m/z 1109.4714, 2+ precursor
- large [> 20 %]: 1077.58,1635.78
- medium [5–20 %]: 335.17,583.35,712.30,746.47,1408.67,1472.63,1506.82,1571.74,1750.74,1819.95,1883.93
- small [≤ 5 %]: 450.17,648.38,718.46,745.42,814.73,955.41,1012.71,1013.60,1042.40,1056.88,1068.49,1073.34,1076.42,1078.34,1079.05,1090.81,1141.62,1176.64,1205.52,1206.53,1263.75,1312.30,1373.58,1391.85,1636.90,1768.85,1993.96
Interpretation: (+304.21)-YDYPGLYSGSDMDDC(+57.02)R
How sure: 99%
Not ruled out: none in contention
Modified residues: a TMTpro tag on the N-terminus and carbamidomethylation on C15; Theoretical neutral mass: 2216.9315 Da; Share of listed intensity explained: 35%; Bond coverage: 7 of 15; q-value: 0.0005; Taxon: Streptomyces venezuelae; Stretches of unproven order: Y1-D2, P4-L6, G9-D13, C15-R16
Fragment assignments:
  335.17 y2 +C(+57.02)R
  450.17 y3 +D
  955.41 y8
  1042.40 y9 +S
  1205.52 y10 +Y
  1472.63 y13 +PGL
  583.35 b2 +(+304.21)-YD
  746.47 b3 +Y
  1013.60 b6 +PGL
  1176.64 b7 +Y
  1263.75 b8 +S
  1768.85 b13
  1883.93 b14 +D
  718.46 a3
  1635.78 y14 or b12-H2O
  1206.53 y10 isotope

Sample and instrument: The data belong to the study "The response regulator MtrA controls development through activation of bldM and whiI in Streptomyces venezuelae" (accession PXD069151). Sample: Streptomyces venezuelae. Proteolysis: trypsin. Instrument and fragmentation method: Orbitrap Eclipse, CID. MS2 resolution: low (0.5 m/z tolerance).